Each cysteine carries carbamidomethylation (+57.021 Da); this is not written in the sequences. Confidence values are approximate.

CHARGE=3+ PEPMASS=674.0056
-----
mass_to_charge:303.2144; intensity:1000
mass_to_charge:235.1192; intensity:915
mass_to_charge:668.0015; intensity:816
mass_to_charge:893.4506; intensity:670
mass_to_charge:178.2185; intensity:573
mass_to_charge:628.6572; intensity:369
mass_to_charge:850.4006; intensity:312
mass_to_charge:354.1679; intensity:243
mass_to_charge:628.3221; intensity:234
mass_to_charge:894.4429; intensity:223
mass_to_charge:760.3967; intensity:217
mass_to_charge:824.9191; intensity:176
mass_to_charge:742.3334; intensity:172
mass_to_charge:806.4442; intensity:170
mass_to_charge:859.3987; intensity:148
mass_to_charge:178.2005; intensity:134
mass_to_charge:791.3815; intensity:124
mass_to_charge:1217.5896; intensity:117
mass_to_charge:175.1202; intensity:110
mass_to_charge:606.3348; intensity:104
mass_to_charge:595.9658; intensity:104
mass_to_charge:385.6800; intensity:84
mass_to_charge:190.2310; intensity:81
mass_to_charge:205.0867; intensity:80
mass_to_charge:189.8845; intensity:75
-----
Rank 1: HPHEPHEHGRPPPPDKR, probability 90%
PTMs: none | Theoretical neutral mass: 2018.9936 Da | Matched intensity: 76% | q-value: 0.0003 | Stretches of unproven order: P5-R10, P11-D15
Marked peaks: y1 = 175.1202, y2 = 303.2144, y7 = 806.4442, y13++ = 760.3967, y14++ = 824.9191, y15++ = 893.4506, y15+++ = 595.9658, y16+++ = 628.3221, b2 = 235.1192, b15++ = 859.3987, b3-H2O = 354.1679, b15-H2O++ = 850.4006, parent-H2O+++ = 668.0015, y16+++ isotope = 628.6572

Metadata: The sample was obtained from Macaca mulatta. Aged female rhesus monkeys received a cortical injury to the hand area of primary motor cortex and were given intravenous vehicle (PBS) or mesenchymal stromal cell-derived extracellular vesicles; brain tissue, CSF and plasma proteomes were profiled over time. These runs are depleted plasma collected 14 days after injury, before the second infusion, from six monkeys. Sample conditions: material: depleted plasma; health: cortical injury of primary motor cortex; time: 14 days after injury (before second infusion). The digestion used trypsin. For these measurements the instrument was Orbitrap Fusion Lumos and fragmentation was done by HCD.